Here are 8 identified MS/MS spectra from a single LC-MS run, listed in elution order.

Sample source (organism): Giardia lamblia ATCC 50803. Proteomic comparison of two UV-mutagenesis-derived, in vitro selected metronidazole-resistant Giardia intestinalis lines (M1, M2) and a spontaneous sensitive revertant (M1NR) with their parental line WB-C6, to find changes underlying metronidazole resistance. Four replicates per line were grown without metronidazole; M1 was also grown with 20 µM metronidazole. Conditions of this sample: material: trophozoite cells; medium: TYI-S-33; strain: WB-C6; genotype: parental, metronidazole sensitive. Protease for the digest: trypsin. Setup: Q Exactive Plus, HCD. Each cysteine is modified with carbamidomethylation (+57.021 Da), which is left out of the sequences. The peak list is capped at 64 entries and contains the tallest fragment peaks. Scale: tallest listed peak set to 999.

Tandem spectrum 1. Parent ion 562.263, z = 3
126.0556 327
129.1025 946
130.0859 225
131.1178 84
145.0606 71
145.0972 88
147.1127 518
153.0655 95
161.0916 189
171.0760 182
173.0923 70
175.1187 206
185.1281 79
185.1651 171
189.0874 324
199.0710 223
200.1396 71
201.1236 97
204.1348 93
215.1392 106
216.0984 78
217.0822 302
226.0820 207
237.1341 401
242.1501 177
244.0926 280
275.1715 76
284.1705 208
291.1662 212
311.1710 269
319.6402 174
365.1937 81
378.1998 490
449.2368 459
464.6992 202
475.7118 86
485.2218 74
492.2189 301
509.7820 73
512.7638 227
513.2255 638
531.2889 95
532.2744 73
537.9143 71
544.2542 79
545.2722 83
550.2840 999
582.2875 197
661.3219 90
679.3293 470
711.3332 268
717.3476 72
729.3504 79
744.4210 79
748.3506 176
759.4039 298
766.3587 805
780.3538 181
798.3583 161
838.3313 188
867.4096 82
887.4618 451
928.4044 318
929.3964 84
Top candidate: ENIKDESTSETASGSK picked at isotope +2 (prob. 0.99)
Calculated monoisotopic mass: 1681.7643 Da
From protein: Uncharacterized protein (GL50803_0015109, D3KHX2)
Protein's organism: Giardia intestinalis
Peak assignments:
m/z 147.1127: y1
m/z 291.1662: y3
m/z 378.1998: y4
m/z 449.2368: y5
m/z 550.2840: y6
m/z 679.3293: y7
m/z 766.3587: y8
m/z 867.4096: y9
m/z 244.0926: b2
m/z 729.3504: b6
m/z 129.1025: y1-H2O
m/z 130.0859: y1-NH3
m/z 532.2744: y6-H2O
m/z 661.3219: y7-H2O
m/z 748.3506: y8-H2O
m/z 226.0820: b2-H2O
m/z 582.2875: b5-H2O
m/z 711.3332: b6-H2O
m/z 798.3583: b7-H2O
m/z 216.0984: a2
m/z 145.0606: internal-SG
m/z 145.0972: internal-TA-CO
m/z 161.0916: internal-ST-CO
m/z 171.0760: internal-ST-H2O
m/z 173.0923: internal-TA
m/z 189.0874: internal-ST
m/z 199.0710: internal-ES-H2O
m/z 217.0822: internal-ES

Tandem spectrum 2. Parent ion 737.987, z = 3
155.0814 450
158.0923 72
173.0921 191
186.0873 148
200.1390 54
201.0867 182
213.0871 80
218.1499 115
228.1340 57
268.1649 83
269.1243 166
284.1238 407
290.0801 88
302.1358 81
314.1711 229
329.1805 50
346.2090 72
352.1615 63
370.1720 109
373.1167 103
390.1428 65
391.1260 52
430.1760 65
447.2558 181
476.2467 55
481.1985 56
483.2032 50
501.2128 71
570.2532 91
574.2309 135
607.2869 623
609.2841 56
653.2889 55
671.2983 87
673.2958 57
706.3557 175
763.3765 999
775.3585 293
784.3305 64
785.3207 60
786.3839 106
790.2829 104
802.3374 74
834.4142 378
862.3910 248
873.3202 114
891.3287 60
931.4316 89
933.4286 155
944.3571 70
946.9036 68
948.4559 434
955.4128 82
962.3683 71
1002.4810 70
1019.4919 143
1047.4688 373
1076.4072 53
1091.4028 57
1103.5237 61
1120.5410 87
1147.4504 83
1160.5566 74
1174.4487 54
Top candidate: ATEPGNTMCETANAGVCTQAK picked at isotope +1 (prob. 0.99)
Calculated monoisotopic mass: 2209.9402 Da
From protein: VSP (GL50803_0041472, A8BBQ0)
Protein's organism: Giardia intestinalis
Peak assignments:
m/z 218.1499: y2
m/z 346.2090: y3
m/z 447.2558: y4
m/z 607.2869: y5
m/z 706.3557: y6
m/z 763.3765: y7
m/z 834.4142: y8
m/z 948.4559: y9
m/z 1019.4919: y10
m/z 1120.5410: y11
m/z 955.4128: y18++
m/z 173.0921: b2
m/z 302.1358: b3
m/z 570.2532: b6
m/z 671.2983: b7
m/z 802.3374: b8
m/z 962.3683: b9
m/z 1091.4028: b10
m/z 200.1390: y2-H2O
m/z 329.1805: y3-NH3
m/z 931.4316: y9-NH3
m/z 1103.5237: y11-NH3
m/z 946.9036: y18-NH3++
m/z 155.0814: b2-H2O
m/z 284.1238: b3-H2O
m/z 653.2889: b7-H2O
m/z 784.3305: b8-H2O
m/z 785.3207: b8-NH3
m/z 944.3571: b9-H2O
m/z 1174.4487: b11-H2O
m/z 158.0923: internal-AN-CO
m/z 186.0873: internal-AN
m/z 228.1340: internal-AGV
m/z 269.1243: internal-PGN
m/z 290.0801: internal-CE
m/z 370.1720: internal-PGNT
m/z 373.1167: internal-CET-H2O
m/z 390.1428: internal-CTQ
m/z 391.1260: internal-CET
m/z 501.2128: internal-PGNTM

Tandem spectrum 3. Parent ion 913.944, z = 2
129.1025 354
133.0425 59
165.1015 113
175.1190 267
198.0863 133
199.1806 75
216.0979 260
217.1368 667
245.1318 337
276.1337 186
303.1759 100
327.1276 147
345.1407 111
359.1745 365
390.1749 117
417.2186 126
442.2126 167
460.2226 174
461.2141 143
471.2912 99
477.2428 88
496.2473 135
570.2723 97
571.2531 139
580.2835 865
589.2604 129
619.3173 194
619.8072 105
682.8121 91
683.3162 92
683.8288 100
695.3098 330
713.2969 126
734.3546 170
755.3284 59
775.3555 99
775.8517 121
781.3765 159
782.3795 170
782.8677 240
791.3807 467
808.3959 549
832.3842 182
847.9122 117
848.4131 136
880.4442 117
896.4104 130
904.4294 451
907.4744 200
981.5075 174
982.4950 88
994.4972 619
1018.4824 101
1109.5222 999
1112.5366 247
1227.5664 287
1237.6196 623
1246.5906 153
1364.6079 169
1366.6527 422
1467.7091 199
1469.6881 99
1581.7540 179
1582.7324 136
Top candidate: MINTEKDSVLDYNGAR picked at isotope +1 (prob. 0.99)
Calculated monoisotopic mass: 1824.8676 Da
From protein: Protein disulfide isomerase (GL50803_0029487, E2RTR8)
Protein's organism: Giardia intestinalis
Peak assignments:
m/z 175.1190: y1
m/z 303.1759: y3
m/z 417.2186: y4
m/z 580.2835: y5
m/z 695.3098: y6
m/z 808.3959: y7
m/z 907.4744: y8
m/z 994.4972: y9
m/z 1109.5222: y10
m/z 1237.6196: y11
m/z 619.3173: y11++
m/z 1366.6527: y12
m/z 683.8288: y12++
m/z 1467.7091: y13
m/z 734.3546: y13++
m/z 1581.7540: y14
m/z 791.3807: y14++
m/z 847.9122: y15++
m/z 245.1318: b2
m/z 359.1745: b3
m/z 460.2226: b4
m/z 589.2604: b5
m/z 832.3842: b7
m/z 1018.4824: b9
m/z 1246.5906: b11
m/z 782.3795: y14-H2O++
m/z 782.8677: y14-NH3++
m/z 442.2126: b4-H2O
m/z 571.2531: b5-H2O
m/z 217.1368: a2
m/z 904.4294: p-H2O++
m/z 198.0863: internal-NT-H2O
m/z 216.0979: internal-NT
m/z 327.1276: internal-NTE-H2O
m/z 345.1407: internal-NTE
m/z 848.4131: y15++ 13C

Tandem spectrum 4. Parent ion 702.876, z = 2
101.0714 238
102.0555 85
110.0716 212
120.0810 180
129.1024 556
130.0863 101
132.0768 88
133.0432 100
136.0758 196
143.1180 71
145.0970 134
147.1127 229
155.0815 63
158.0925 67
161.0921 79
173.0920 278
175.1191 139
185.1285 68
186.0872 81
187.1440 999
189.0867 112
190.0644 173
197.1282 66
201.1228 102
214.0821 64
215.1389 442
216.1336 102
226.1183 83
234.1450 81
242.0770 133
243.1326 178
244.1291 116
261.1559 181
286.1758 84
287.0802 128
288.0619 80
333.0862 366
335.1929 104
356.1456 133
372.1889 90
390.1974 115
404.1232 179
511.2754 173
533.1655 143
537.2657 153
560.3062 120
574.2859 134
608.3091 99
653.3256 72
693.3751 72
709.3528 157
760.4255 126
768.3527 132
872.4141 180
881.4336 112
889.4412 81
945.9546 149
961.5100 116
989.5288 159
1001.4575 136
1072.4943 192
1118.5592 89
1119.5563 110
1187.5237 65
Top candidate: TALETQSIGLQDK picked at isotope +1 (prob. 0.99)
Calculated monoisotopic mass: 1402.7304 Da
From protein: Coiled-coil protein (GL50803_00115245, A8BUP1)
Protein's organism: Giardia intestinalis
Peak assignments:
m/z 147.1127: y1
m/z 390.1974: y3
m/z 560.3062: y5
m/z 760.4255: y7
m/z 989.5288: y9
m/z 1118.5592: y10
m/z 173.0920: b2
m/z 286.1758: b3
m/z 129.1024: y1-H2O
m/z 130.0863: y1-NH3
m/z 244.1291: y2-H2O
m/z 372.1889: y3-H2O
m/z 155.0815: b2-H2O
m/z 145.0970: a2
m/z 693.3751: p-H2O++
m/z 101.0714: Imm-Q
m/z 102.0555: Imm-E
m/z 1119.5563: y10 13C

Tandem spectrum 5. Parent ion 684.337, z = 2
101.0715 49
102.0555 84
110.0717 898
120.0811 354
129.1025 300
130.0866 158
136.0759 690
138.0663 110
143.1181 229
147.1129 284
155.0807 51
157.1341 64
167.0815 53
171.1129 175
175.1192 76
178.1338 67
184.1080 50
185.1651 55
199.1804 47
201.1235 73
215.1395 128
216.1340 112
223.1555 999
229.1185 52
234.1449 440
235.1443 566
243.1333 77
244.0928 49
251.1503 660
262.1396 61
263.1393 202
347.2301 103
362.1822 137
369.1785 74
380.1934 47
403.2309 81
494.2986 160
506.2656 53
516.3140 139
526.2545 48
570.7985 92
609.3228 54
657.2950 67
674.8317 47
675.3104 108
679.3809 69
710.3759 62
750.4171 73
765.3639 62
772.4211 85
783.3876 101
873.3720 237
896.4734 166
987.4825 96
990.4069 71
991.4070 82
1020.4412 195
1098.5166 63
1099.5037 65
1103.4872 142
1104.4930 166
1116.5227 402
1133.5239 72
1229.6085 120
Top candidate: HIENYTDFLSK picked at isotope +1 (prob. 0.99)
Calculated monoisotopic mass: 1365.6565 Da
From protein: Pyruvate kinase (GL50803_003206, A8BW44)
Protein's organism: Giardia intestinalis
Peak assignments:
m/z 147.1129: y1
m/z 234.1449: y2
m/z 347.2301: y3
m/z 494.2986: y4
m/z 609.3228: y5
m/z 710.3759: y6
m/z 987.4825: y8
m/z 1116.5227: y9
m/z 1229.6085: y10
m/z 251.1503: b2
m/z 380.1934: b3
m/z 657.2950: b5
m/z 873.3720: b7
m/z 1020.4412: b8
m/z 1133.5239: b9
m/z 129.1025: y1-H2O
m/z 130.0866: y1-NH3
m/z 216.1340: y2-H2O
m/z 1098.5166: y9-H2O
m/z 1099.5037: y9-NH3
m/z 362.1822: b3-H2O
m/z 223.1555: a2
m/z 674.8317: p-H2O++
m/z 201.1235: internal-LS
m/z 215.1395: internal-IE-CO
m/z 243.1333: internal-IE
m/z 244.0928: internal-EN
m/z 102.0555: Imm-E
m/z 110.0717: Imm-H
m/z 120.0811: Imm-F
m/z 136.0759: Imm-Y

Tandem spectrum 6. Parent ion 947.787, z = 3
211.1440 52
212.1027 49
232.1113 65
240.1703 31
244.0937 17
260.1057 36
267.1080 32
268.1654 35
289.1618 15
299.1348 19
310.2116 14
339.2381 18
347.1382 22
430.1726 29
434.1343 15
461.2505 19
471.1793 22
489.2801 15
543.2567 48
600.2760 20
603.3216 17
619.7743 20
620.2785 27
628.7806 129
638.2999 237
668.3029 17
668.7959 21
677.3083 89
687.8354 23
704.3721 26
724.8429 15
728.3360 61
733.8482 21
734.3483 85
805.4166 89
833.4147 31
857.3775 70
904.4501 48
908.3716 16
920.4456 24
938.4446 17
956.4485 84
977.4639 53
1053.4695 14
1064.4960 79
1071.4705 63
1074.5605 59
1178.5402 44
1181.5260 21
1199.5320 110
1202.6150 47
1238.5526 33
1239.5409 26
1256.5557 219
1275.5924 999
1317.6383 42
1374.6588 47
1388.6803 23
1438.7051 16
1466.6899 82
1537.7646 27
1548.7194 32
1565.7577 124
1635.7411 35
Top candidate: HEYLGQEVDQGPLVPNSGDTTNSLNR picked at isotope +1 (prob. 0.99)
Calculated monoisotopic mass: 2839.3373 Da
From protein: Ankyrin repeat protein 1 (GL50803_0017585, A8B4Q4)
Protein's organism: Giardia intestinalis
Peak assignments:
m/z 289.1618: y2
m/z 489.2801: y4
m/z 603.3216: y5
m/z 704.3721: y6
m/z 805.4166: y7
m/z 920.4456: y8
m/z 977.4639: y9
m/z 1064.4960: y10
m/z 1178.5402: y11
m/z 1275.5924: y12
m/z 638.2999: y12++
m/z 1374.6588: y13
m/z 687.8354: y13++
m/z 267.1080: b2
m/z 430.1726: b3
m/z 543.2567: b4
m/z 600.2760: b5
m/z 728.3360: b6
m/z 857.3775: b7
m/z 956.4485: b8
m/z 1071.4705: b9
m/z 1199.5320: b10
m/z 1256.5557: b11
m/z 628.7806: b11++
m/z 677.3083: b12++
m/z 1466.6899: b13
m/z 733.8482: b13++
m/z 1565.7577: b14
m/z 938.4446: b8-H2O
m/z 1053.4695: b9-H2O
m/z 1181.5260: b10-H2O
m/z 1238.5526: b11-H2O
m/z 619.7743: b11-H2O++
m/z 668.3029: b12-H2O++
m/z 668.7959: b12-NH3++
m/z 724.8429: b13-H2O++
m/z 1548.7194: b14-NH3
m/z 1438.7051: a13
m/z 1537.7646: a14
m/z 211.1440: internal-PL
m/z 212.1027: internal-PN
m/z 244.0937: internal-DQ
m/z 268.1654: internal-GPL
m/z 299.1348: internal-PNS
m/z 310.2116: internal-PLV
m/z 620.2785: b11-H2O++ 13C
m/z 734.3483: b13++ 13C

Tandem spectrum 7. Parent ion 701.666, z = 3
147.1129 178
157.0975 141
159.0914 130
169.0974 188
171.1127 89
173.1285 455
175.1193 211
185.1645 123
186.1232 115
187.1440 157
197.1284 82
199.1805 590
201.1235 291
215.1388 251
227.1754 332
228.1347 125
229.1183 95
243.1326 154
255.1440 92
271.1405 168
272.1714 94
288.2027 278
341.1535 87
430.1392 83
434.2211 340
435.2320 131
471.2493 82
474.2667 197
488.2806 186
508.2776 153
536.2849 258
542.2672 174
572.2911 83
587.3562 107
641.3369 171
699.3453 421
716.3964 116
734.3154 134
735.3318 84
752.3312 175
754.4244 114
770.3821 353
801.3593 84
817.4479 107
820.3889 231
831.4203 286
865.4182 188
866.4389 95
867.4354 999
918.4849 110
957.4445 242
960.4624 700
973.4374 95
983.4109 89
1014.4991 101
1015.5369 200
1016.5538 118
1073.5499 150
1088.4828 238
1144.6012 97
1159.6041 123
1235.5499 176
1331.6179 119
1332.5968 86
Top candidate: GVNVYTHGEMFPAYTYPR picked at isotope +1 (prob. 0.99)
Calculated monoisotopic mass: 2100.9727 Da
From protein: Hybrid cluster protein (GL50803_003042, A8BLL4)
Protein's organism: Giardia intestinalis
Peak assignments:
m/z 175.1193: y1
m/z 272.1714: y2
m/z 435.2320: y3
m/z 536.2849: y4
m/z 699.3453: y5
m/z 770.3821: y6
m/z 867.4354: y7
m/z 434.2211: y7++
m/z 1014.4991: y8
m/z 1331.6179: y11
m/z 973.4374: y16++
m/z 157.0975: b2
m/z 271.1405: b3
m/z 957.4445: b9
m/z 1088.4828: b10
m/z 1235.5499: b11
m/z 1332.5968: b12
m/z 255.1440: y2-NH3

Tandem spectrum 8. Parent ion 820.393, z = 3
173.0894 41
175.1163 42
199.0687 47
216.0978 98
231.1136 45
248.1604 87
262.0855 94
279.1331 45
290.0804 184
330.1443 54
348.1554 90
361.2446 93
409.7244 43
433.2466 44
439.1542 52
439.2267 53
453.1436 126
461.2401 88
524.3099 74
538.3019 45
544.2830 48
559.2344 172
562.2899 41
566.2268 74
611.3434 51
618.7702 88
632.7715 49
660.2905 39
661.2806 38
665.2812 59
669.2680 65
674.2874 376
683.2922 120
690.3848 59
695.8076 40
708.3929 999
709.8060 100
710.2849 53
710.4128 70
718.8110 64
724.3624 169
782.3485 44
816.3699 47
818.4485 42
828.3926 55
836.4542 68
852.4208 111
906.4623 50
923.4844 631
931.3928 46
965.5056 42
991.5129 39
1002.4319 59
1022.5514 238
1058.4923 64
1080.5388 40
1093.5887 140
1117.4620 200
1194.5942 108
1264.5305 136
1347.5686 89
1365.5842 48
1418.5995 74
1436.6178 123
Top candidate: CEYLIHDADFTAVSQPSYLTK picked at isotope +1 (prob. 0.99)
Calculated monoisotopic mass: 2457.1522 Da
From protein: Pyruvate-flavodoxin oxidoreductase (GL50803_0017063, A8B852)
Protein's organism: Giardia intestinalis
Peak assignments:
m/z 248.1604: y2
m/z 361.2446: y3
m/z 524.3099: y4
m/z 611.3434: y5
m/z 708.3929: y6
m/z 836.4542: y7
m/z 923.4844: y8
m/z 1022.5514: y9
m/z 1093.5887: y10
m/z 290.0804: b2
m/z 453.1436: b3
m/z 566.2268: b4
m/z 816.3699: b6
m/z 931.3928: b7
m/z 1002.4319: b8
m/z 1117.4620: b9
m/z 559.2344: b9++
m/z 1264.5305: b10
m/z 632.7715: b10++
m/z 1365.5842: b11
m/z 683.2922: b11++
m/z 1436.6178: b12
m/z 718.8110: b12++
m/z 690.3848: y6-H2O
m/z 818.4485: y7-H2O
m/z 409.7244: y7-H2O++
m/z 906.4623: y8-NH3
m/z 1347.5686: b11-H2O
m/z 674.2874: b11-H2O++
m/z 1418.5995: b12-H2O
m/z 709.8060: b12-H2O++
m/z 262.0855: a2
m/z 216.0978: internal-SQ
m/z 330.1443: internal-PSY-H2O
m/z 348.1554: internal-PSY
m/z 439.1542: internal-HDAD
m/z 461.2401: internal-PSYL
m/z 562.2899: internal-PSYLT